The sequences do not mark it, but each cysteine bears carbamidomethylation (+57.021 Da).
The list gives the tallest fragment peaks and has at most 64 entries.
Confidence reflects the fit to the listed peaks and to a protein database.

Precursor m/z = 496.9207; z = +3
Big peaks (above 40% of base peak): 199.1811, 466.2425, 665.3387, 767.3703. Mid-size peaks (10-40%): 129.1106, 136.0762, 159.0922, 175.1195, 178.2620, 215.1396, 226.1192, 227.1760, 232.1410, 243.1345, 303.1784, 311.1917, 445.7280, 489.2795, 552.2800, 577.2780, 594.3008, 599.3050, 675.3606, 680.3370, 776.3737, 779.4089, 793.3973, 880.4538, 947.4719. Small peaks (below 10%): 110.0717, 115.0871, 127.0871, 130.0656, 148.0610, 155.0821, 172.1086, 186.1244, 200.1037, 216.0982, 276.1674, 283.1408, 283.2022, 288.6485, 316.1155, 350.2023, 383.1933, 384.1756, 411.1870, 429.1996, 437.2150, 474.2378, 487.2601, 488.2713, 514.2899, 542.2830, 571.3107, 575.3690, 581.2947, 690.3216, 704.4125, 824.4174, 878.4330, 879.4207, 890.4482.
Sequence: IEEGLGPQAQYAGR
Estimated probability: 99%
Bond coverage: 11 of 13
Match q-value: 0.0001
Taxon: Rhizobium etli
Order not shown by the fragments: I1-E2, E3-G4
Fragment assignments: 665.3387 is y6, 466.2425 is y4, 594.3008 is y5, 303.1784 is y3, 243.1345 is b2, 215.1396 is a2, 175.1195 is y1, 599.3050 is b6, 226.1192 is internal-PQ, 776.3737 is y7-NH3, 577.2780 is y5-NH3, 793.3973 is y7, 136.0762 is immonium Y, 947.4719 is y9, 232.1410 is y2, 445.7280 is y8++, 890.4482 is y8, 283.1408 is internal-GPQ, 542.2830 is b5, 429.1996 is b4, 172.1086 is internal-QA-CO, 571.3107 is a6, 200.1037 is internal-QA, 437.2150 is y8-NH3++, 824.4174 is b8, 155.0821 is internal-GP, 581.2947 is b6-H2O, 514.2899 is a5, 127.0871 is internal-GP-CO, 474.2378 is y9++, 411.1870 is b4-H2O, 878.4330 is b9-NH3, 316.1155 is internal-EEG

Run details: The sample under study is from Rhizobium etli CFN 42. The sample: strain: CFN42; material: free-living cells; setting: free-living culture; time: 6 h growth; medium: minimal medium with ammonium chloride and succinate. Protein digestion was performed with trypsin. Acquisition details: instrument LTQ, fragmentation HCD.